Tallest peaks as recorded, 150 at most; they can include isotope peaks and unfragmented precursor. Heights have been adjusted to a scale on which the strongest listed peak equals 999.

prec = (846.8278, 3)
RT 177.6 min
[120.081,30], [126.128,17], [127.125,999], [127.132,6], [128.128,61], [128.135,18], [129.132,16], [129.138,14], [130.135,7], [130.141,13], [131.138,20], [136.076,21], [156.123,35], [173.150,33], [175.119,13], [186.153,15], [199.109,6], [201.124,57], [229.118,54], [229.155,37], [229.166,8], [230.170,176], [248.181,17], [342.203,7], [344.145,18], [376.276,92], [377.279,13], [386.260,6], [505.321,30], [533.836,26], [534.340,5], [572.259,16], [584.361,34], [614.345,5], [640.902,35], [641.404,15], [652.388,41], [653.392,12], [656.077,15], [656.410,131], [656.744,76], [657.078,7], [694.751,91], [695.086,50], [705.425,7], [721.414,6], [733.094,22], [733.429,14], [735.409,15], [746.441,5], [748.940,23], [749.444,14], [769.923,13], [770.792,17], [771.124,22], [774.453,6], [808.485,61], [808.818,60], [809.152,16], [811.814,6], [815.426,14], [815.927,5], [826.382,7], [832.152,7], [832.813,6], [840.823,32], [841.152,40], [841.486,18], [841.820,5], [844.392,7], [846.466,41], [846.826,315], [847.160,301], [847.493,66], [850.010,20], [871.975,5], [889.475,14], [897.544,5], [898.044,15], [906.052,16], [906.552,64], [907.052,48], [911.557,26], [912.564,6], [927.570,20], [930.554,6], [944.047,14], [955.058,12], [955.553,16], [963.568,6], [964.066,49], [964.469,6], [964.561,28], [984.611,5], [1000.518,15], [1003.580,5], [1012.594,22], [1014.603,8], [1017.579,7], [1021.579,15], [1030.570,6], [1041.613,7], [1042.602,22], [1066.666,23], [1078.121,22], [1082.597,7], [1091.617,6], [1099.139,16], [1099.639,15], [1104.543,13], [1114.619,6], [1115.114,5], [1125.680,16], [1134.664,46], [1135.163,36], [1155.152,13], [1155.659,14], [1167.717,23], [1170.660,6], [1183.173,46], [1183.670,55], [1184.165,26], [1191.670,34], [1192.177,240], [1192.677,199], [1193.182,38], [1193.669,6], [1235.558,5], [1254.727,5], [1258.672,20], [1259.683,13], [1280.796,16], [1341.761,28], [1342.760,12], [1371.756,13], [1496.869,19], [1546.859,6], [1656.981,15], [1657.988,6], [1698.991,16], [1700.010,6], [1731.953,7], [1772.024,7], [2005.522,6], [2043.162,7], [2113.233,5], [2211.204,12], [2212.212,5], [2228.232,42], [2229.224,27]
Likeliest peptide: DLLDDLK(+229.16)SELTGK(+229.16)FEK(+229.16) [99%]
Modifications: a TMT 6/10/11-plex tag on K7, a TMT 6/10/11-plex tag on K13 and a TMT 6/10/11-plex tag on K16; Monoisotopic mass: 2537.4561 Da; Precursor mass error: +2.2 ppm; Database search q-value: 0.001; Protein: Annexin A5 (ANXA5, P08758); Taxon: Homo sapiens
Peak labels: 376.28 y1, 505.32 y2, 652.39 y3, 1066.67 y5, 533.84 y5^2, 1167.72 y6, 584.36 y6^2, 1280.80 y7, 640.90 y7^2, 705.43 y8^2, 1496.87 y9, 748.94 y9^2, 927.57 y10^2, 1099.14 y13^2, 733.09 y13^3, 770.79 y14^3, 808.49 y15^3, 229.12 b2, 342.20 b3, 572.26 b5, 1042.60 b7, 1258.67 b9, 1371.76 b10, 944.05 b13^2, 1017.58 b14^2, 201.12 a2, 1014.60 a7, 840.82 parent-18^3, 846.83 parent^3, 344.15 LDD internal, 120.08 imm. F, 230.17 cleaved tag, 126.13 reporter ion, 127.13 reporter ion, 127.13 reporter ion, 128.13 reporter ion, 128.14 reporter ion, 129.13 reporter ion, 129.14 reporter ion, 130.14 reporter ion, 130.14 reporter ion, 131.14 reporter ion, 377.28 y1 isotope, 534.34 y5^2 isotope, 641.40 y7^2 isotope, 653.39 y3 isotope, 733.43 y13^3 isotope, 749.44 y9^2 isotope, 771.12 y14^3 isotope, 808.82 y15^3 isotope, 809.15 y15^3 2nd isotope, 841.15 parent-18^3 isotope, 841.49 parent-18^3 2nd isotope, 841.82 parent-18^3 3rd isotope, 847.16 parent^3 isotope, 847.49 parent^3 2nd isotope, 1099.64 y13^2 isotope, 1259.68 b9 isotope

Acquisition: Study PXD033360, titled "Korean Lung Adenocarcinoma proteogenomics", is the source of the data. Species of origin: Homo sapiens. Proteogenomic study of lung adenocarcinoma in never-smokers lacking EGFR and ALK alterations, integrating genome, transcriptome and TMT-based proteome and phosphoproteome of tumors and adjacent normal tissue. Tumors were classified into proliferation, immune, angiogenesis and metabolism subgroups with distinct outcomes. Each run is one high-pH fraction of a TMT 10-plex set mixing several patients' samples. Experimental condition: material: lung tissue; clinical group: never-smoker lung adenocarcinoma without EGFR or ALK alteration; extract: tryptic peptides, high-pH reversed-phase fraction, global proteome; fraction: 13. The protease here was trypsin. How were the spectra acquired? On Q Exactive, using HCD.